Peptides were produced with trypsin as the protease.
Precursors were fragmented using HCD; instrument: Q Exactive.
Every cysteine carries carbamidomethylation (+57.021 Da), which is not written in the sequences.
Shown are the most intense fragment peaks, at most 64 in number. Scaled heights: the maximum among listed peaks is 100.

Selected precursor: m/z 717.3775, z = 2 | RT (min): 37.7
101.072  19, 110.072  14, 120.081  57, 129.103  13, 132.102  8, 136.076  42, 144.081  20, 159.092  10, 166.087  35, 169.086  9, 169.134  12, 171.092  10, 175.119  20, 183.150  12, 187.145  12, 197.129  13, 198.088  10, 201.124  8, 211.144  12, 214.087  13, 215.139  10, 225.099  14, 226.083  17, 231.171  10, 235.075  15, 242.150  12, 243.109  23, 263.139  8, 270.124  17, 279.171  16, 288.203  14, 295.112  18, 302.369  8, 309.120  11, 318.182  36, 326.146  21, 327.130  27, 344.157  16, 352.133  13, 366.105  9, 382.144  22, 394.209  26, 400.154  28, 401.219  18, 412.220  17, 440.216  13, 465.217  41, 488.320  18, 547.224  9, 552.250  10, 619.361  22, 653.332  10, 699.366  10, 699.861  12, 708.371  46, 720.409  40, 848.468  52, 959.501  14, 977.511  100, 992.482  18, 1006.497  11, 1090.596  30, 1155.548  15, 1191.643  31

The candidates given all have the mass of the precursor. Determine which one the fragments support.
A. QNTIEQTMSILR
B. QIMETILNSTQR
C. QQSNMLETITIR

Candidate A, QNTIEQTMSILR.

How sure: 99%
Peak labels: 175.119 [y1]; 288.203 [y2]; 488.320 [y4]; 619.361 [y5]; 720.409 [y6]; 848.468 [y7]; 977.511 [y8]; 1090.596 [y9]; 1191.643 [y10]; 243.109 [b2]; 344.157 [b3]; 959.501 [y8-H2O]; 225.099 [b2-H2O]; 226.083 [b2-NH3]; 326.146 [b3-H2O]; 327.130 [b3-NH3]; 440.216 [b4-NH3]; 101.072 [a1]; 708.371 [p-H2O(2+)]; 187.145 [int. TI-CO]; 197.129 [int. TI-H2O]; 201.124 [int. SI]; 215.139 [int. TI]